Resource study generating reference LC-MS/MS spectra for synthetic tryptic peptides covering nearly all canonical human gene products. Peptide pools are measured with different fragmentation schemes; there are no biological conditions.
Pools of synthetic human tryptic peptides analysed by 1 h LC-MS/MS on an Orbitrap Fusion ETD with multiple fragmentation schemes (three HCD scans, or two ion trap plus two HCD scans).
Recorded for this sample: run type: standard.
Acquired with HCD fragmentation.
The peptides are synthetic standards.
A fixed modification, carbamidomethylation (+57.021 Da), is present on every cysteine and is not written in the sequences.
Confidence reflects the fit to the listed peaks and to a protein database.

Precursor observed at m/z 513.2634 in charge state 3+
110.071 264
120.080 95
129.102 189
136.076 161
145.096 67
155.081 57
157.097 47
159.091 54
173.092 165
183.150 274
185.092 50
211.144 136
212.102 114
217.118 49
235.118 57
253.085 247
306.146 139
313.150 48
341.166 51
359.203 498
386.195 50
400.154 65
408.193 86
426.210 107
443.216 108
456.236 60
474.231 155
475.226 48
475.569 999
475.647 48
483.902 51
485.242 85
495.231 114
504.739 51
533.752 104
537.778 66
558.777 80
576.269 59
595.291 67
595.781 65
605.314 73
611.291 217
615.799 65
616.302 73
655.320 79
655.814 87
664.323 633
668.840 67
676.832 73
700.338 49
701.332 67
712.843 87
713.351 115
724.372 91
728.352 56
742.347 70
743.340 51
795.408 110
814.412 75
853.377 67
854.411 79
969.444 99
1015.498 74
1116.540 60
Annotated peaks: {"359.203": "y3 +PSR", "474.231": "y4 +D", "611.291": "y5 +H", "306.146": "y5(2+)", "724.372": "y6 +L", "795.408": "y7 +A", "1015.498": "y9 +GY", "1116.540": "y10 +T", "558.777": "y10(2+)", "615.799": "y11(2+) +N", "664.323": "y12(2+) +P", "443.216": "y12(3+)", "712.843": "y13(2+) +P", "475.569": "y13(3+)", "211.144": "b2 +LP", "814.412": "b8", "655.320": "y12-H2O(2+)", "655.814": "y12-NH3(2+)", "183.150": "a2", "157.097": "int PS-CO", "185.092": "int PS", "212.102": "int PN", "313.150": "int PNT", "110.071": "imm(H)", "136.076": "imm(Y)", "616.302": "y11(2+) 13C"}
Assignment: LPPNTGYALHDPSR
Estimated probability: 0.99
Theoretical neutral mass: 1536.7685 Da; Mass error: -0.1 ppm; Intensity explained: 61%; Measured neutral mass: 1536.768 Da; Residues whose order the peaks leave open: G6-Y7, P12-R14